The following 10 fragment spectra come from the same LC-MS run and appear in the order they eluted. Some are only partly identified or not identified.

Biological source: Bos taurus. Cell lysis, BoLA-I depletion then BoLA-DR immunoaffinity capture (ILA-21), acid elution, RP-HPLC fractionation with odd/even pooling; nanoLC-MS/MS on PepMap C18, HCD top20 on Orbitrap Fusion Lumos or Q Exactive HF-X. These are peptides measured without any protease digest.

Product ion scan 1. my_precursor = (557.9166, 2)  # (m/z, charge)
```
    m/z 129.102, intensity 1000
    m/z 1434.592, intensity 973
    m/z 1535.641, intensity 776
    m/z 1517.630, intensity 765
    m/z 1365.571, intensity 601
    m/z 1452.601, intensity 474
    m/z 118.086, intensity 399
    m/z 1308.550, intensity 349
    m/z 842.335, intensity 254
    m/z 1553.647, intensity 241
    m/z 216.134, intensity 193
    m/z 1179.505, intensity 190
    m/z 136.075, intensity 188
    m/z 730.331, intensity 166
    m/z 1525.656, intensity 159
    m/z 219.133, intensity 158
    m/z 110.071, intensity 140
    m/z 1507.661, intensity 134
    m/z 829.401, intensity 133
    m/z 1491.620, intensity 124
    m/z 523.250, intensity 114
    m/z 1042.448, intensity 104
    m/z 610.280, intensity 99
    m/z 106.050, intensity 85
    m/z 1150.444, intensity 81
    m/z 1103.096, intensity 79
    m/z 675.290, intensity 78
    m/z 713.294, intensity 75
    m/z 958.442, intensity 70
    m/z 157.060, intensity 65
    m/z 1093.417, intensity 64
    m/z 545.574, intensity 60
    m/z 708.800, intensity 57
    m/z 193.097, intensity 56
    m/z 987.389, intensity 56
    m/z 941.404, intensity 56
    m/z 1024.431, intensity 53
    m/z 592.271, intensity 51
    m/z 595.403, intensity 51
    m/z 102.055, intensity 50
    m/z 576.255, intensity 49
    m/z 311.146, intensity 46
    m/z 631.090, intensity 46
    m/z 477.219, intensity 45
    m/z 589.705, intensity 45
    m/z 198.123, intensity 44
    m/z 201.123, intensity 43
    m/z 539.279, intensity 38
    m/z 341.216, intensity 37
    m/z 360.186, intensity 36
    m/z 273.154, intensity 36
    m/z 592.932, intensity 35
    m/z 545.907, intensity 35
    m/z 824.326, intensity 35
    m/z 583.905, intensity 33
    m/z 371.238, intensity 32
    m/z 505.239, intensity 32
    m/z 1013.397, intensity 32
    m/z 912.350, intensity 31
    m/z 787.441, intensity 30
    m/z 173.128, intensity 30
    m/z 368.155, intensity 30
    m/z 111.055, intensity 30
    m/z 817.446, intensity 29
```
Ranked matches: no reliable match

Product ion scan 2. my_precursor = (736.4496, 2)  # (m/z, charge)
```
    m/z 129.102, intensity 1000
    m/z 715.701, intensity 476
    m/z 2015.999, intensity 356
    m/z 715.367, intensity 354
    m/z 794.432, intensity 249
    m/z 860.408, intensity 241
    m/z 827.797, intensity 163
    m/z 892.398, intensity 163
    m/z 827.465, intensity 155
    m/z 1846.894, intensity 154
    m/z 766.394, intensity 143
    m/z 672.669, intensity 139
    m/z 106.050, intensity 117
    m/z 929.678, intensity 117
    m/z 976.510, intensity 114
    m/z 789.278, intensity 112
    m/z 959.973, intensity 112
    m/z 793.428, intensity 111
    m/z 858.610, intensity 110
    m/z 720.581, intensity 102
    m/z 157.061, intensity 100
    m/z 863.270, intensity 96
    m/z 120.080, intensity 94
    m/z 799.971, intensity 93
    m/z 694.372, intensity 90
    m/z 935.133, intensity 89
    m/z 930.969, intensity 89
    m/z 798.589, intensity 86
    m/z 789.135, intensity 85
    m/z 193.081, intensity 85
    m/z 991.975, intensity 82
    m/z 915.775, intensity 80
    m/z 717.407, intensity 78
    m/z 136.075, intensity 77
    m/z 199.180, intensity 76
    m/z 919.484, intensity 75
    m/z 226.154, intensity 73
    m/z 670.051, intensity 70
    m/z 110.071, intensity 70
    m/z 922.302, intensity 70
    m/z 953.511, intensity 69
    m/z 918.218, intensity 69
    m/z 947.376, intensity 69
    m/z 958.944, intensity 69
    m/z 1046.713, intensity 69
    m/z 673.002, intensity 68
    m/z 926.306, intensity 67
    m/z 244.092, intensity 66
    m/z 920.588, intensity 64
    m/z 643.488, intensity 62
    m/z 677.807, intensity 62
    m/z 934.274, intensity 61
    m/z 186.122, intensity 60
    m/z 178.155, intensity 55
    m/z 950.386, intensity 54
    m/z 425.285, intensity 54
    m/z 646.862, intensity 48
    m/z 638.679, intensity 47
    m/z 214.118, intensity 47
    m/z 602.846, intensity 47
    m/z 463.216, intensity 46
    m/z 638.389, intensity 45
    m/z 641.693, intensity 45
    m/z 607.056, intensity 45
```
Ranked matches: unknown

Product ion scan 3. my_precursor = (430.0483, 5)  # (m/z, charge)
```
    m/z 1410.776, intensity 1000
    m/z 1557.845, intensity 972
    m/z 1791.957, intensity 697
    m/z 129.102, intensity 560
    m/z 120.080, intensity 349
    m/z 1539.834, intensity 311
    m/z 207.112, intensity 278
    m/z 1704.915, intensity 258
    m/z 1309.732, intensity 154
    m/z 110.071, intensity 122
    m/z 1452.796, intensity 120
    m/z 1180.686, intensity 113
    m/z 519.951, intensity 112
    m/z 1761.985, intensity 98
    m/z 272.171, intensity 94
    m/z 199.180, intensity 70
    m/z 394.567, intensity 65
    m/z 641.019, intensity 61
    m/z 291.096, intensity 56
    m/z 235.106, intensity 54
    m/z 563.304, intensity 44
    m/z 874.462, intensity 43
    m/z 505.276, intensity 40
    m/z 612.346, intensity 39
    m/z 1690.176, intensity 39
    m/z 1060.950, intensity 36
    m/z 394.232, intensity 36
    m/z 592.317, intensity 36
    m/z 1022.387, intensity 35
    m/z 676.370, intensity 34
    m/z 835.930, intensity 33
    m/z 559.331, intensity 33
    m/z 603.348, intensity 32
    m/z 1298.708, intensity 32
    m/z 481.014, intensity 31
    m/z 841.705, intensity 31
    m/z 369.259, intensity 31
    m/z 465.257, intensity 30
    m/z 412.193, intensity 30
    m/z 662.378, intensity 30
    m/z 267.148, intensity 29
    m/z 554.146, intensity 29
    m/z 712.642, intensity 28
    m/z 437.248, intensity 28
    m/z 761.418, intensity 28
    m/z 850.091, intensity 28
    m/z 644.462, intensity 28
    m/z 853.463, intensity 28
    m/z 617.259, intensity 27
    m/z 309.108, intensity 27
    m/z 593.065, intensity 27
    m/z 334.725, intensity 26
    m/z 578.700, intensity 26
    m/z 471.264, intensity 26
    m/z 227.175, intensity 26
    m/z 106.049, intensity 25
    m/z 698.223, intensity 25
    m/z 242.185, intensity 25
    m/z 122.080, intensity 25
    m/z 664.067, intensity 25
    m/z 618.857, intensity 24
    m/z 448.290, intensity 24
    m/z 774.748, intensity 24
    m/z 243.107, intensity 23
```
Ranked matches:
  LLKSFFTEKRPISRTVHS [fairly high]
Molecular formula: C98H160N28O26 | Calculated mass: 2145.2059 Da | Error: -0.3 ppm
Assigned peaks:
106.05: y(1)
243.11: y(2)
267.15: y(7)³⁺
1180.69: y(10)
394.23: y(10)³⁺
1309.73: y(11)
437.25: y(11)³⁺
1410.78: y(12)
1557.85: y(13)
519.95: y(13)³⁺
1704.92: y(14)
1791.96: y(15)
227.18: b(2)
1539.83: y(13)-H2O
199.18: a(2)
207.11: internal SF-CO
235.11: internal SF
242.19: internal LK
110.07: immonium H
120.08: immonium F

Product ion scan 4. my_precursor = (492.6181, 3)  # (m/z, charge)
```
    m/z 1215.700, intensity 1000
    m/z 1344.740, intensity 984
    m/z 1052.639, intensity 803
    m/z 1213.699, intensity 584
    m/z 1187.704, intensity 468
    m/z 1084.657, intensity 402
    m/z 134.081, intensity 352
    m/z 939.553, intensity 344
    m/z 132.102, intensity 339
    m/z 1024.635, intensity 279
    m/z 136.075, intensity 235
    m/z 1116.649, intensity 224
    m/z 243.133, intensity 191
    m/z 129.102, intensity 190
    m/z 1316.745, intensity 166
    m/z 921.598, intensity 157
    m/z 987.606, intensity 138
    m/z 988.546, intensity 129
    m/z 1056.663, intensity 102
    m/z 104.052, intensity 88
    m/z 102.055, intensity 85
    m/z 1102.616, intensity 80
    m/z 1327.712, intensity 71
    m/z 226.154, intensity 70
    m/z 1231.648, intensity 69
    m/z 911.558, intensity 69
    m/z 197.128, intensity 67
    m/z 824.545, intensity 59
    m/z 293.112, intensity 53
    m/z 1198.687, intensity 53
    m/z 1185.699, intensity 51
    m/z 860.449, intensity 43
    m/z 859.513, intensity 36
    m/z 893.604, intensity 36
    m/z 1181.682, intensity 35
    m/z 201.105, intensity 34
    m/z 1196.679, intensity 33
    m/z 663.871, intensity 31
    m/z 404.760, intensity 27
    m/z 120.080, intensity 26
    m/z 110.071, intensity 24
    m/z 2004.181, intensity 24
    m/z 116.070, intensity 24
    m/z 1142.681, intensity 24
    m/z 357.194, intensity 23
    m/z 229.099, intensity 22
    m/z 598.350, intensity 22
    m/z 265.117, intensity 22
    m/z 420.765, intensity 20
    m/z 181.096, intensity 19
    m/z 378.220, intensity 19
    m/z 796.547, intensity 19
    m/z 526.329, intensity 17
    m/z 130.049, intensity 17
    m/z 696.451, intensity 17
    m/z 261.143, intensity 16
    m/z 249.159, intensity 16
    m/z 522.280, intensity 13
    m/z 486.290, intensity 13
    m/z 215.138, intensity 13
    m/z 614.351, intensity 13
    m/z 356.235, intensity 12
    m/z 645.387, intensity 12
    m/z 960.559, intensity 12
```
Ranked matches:
  MPKKNRIAIYEL [fairly high]
Molecular formula: C67H114N18O17S | Calculated mass: 1474.8330 Da | Error: -0.4 ppm
Assigned peaks:
132.10: y(1)
261.14: y(2)
229.10: b(2)
357.19: b(3)
378.22: b(6)²⁺
939.55: b(8)
1052.64: b(9)
1215.70: b(10)
1344.74: b(11)
243.13: y(2)-H2O
1102.62: y(9)-NH3
1327.71: b(11)-NH3
663.87: b(11)-H2O²⁺
201.11: a(2)
911.56: a(8)
1024.64: a(9)
1187.70: a(10)
1316.75: a(11)
226.15: internal PK
265.12: internal YE-CO
293.11: internal YE
102.06: immonium E
104.05: immonium M
136.08: immonium Y

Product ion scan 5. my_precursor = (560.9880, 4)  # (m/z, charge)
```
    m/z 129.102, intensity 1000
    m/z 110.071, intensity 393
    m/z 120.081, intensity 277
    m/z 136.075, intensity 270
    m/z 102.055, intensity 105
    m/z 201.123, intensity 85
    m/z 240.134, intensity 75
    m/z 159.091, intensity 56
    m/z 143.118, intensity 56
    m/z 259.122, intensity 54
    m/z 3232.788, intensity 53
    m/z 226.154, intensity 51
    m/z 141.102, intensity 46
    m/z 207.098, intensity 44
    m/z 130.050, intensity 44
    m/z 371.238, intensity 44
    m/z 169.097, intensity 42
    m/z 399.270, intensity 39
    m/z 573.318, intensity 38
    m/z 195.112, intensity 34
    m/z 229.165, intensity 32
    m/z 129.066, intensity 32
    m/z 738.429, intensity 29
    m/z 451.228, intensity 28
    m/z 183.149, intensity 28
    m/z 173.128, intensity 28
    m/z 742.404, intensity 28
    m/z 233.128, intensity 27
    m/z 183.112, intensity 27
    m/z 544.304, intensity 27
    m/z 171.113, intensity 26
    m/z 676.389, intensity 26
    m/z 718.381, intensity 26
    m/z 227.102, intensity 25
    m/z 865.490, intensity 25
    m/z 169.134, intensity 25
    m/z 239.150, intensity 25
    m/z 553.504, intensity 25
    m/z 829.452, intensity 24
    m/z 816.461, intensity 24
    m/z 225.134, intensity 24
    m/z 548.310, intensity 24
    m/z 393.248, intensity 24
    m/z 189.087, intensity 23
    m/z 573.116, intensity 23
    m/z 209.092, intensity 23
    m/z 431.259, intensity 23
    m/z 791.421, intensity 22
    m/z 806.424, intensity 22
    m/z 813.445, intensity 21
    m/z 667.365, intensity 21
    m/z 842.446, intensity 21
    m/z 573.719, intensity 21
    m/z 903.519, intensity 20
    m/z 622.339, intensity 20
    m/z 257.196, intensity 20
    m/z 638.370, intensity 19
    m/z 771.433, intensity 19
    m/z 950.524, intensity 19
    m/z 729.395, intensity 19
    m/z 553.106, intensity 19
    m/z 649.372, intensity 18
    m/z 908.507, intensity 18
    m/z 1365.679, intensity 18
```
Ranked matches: none found

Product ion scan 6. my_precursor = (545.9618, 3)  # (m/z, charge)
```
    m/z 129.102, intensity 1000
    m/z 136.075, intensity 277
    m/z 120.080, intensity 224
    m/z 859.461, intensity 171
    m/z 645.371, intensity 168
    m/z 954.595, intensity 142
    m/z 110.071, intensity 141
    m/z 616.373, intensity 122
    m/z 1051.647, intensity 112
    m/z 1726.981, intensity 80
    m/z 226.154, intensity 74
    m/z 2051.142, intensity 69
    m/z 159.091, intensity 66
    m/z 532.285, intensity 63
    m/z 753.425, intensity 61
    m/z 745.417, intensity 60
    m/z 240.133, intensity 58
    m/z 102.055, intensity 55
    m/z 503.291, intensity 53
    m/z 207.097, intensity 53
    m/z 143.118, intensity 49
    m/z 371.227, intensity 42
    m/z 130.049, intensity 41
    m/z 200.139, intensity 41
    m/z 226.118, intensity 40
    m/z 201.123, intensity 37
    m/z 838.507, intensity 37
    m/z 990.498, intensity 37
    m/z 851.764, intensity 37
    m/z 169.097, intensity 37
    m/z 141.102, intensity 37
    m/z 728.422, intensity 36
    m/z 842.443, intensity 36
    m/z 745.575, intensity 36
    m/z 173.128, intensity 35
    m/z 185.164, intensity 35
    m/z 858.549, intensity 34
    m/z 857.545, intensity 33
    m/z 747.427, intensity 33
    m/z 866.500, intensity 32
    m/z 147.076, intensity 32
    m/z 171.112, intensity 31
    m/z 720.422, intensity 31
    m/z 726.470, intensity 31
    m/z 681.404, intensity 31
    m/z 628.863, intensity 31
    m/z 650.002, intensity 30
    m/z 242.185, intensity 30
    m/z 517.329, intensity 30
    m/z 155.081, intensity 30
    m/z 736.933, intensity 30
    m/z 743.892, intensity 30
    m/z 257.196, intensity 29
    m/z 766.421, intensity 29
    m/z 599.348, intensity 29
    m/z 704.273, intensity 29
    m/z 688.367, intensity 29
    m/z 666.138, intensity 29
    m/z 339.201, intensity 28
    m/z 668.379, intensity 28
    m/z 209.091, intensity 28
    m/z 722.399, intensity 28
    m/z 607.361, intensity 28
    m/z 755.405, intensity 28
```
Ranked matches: no confident match

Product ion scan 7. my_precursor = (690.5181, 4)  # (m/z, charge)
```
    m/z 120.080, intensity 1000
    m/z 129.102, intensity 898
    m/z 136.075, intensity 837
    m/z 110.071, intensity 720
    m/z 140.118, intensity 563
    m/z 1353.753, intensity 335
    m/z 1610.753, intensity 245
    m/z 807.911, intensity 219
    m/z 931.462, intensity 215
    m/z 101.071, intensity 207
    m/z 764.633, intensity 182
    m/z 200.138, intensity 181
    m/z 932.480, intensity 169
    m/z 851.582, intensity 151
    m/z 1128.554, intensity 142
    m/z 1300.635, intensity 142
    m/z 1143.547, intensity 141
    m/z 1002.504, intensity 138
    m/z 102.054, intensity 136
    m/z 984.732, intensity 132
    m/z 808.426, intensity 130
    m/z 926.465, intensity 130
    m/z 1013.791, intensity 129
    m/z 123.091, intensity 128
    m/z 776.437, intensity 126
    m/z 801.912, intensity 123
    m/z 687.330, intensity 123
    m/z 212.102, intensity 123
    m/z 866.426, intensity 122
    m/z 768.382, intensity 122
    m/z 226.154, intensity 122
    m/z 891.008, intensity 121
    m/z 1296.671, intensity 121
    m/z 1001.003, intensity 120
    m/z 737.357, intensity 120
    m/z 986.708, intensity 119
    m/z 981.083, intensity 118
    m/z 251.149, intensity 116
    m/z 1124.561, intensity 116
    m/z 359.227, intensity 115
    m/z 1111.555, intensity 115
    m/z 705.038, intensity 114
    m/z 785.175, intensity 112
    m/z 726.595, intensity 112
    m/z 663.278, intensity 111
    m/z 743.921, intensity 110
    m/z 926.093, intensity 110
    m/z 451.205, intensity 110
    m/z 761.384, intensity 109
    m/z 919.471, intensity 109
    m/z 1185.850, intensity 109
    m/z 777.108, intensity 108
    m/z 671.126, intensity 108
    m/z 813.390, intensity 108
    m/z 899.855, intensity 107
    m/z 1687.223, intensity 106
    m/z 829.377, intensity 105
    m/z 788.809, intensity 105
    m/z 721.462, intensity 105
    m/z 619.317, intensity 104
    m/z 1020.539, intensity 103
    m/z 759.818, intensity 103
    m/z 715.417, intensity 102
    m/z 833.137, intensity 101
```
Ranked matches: no reliable match

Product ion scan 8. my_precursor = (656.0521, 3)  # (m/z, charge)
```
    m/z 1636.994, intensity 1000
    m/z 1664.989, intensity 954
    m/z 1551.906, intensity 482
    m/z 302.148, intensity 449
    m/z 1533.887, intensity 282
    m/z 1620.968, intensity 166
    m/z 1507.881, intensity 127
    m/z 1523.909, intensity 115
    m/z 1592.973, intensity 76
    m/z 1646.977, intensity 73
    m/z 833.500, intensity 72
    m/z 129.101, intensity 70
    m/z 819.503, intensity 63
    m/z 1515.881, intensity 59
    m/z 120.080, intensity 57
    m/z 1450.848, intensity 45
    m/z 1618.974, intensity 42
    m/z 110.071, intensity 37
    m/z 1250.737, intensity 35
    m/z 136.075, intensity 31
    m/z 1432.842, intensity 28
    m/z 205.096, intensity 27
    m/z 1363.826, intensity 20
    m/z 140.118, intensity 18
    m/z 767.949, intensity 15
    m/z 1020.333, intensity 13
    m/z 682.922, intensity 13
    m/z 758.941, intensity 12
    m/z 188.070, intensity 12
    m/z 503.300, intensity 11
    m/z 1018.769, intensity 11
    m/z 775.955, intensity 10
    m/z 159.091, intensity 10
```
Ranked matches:
  LRLLFLSRNHLSTIPW [fairly high]
Molecular formula: C93H148N26O21 | Calculated mass: 1965.1312 Da | Error: +1.6 ppm
Assigned peaks:
205.10: y(1)
302.15: y(2)
1250.74: b(10)
1363.83: b(11)
1450.85: b(12)
1551.91: b(13)
1664.99: b(14)
1432.84: b(12)-H2O
1533.89: b(13)-H2O
767.95: b(13)-NH3²⁺
1646.98: b(14)-H2O
1523.91: a(13)
1636.99: a(14)
110.07: immonium H
120.08: immonium F
159.09: immonium W

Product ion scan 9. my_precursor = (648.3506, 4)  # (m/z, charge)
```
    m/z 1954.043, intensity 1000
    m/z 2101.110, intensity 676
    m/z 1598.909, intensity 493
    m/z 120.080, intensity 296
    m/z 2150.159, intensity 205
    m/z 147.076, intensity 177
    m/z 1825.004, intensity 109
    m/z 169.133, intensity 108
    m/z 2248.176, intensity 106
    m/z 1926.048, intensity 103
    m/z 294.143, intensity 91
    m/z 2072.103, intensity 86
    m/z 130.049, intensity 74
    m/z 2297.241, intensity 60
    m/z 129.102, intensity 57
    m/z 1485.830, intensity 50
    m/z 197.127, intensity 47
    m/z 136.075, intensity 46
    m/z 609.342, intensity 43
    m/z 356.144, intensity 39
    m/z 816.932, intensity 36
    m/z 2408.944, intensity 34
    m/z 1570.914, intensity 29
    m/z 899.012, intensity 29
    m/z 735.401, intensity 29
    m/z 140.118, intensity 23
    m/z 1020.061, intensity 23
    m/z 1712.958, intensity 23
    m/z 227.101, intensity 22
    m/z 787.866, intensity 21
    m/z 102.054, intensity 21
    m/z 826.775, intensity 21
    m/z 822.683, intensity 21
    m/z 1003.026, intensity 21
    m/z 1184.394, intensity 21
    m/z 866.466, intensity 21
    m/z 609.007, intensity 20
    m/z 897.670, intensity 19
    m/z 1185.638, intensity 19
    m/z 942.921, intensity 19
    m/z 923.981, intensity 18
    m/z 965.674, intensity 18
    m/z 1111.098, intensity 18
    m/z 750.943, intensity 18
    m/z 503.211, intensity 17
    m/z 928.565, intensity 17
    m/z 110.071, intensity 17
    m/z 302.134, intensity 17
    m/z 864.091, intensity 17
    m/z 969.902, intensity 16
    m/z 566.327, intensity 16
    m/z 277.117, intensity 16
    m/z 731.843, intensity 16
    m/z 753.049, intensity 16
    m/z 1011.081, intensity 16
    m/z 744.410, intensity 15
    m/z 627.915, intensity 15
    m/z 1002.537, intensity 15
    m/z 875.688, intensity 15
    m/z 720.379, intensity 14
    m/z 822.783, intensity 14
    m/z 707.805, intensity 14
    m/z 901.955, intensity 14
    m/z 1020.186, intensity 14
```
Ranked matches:
  PVPPLPEHGGKVRFGLIPEEFFQ [low]
Assigned peaks:
147.08: y(1)
294.14: y(2)
197.13: b(2)
2150.16: b(20)
2297.24: b(21)
130.05: y(1)-NH3
277.12: y(2)-NH3
169.13: a(2)
356.14: internal PEE
503.21: internal PEEF
102.05: immonium E
110.07: immonium H
120.08: immonium F

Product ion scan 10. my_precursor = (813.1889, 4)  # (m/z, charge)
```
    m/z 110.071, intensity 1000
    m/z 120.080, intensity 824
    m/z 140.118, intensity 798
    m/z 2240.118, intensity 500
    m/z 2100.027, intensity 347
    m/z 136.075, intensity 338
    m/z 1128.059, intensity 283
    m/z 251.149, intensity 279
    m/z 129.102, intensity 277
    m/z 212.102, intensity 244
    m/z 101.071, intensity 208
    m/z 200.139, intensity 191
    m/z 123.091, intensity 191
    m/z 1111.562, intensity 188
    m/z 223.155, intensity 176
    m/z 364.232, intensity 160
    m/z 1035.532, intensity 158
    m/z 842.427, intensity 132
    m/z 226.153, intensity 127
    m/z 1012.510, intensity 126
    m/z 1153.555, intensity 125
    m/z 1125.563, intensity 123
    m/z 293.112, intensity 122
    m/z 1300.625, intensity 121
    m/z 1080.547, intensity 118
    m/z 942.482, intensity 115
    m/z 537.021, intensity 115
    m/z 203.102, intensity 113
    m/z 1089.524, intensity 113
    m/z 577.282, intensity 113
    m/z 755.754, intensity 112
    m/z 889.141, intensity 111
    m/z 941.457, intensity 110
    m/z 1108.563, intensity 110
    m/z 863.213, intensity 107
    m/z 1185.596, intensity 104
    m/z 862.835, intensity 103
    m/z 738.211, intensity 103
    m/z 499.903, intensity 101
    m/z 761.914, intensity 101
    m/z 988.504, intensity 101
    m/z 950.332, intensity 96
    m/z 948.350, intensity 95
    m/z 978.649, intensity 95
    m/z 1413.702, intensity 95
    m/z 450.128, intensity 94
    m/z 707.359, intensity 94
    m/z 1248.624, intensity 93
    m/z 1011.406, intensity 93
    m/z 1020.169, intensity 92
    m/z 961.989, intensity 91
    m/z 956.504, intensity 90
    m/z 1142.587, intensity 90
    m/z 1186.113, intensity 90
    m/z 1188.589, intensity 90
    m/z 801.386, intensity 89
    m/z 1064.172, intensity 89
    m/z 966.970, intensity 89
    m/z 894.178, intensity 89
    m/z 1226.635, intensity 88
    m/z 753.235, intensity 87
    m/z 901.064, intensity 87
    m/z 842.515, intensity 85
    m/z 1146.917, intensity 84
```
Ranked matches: unknown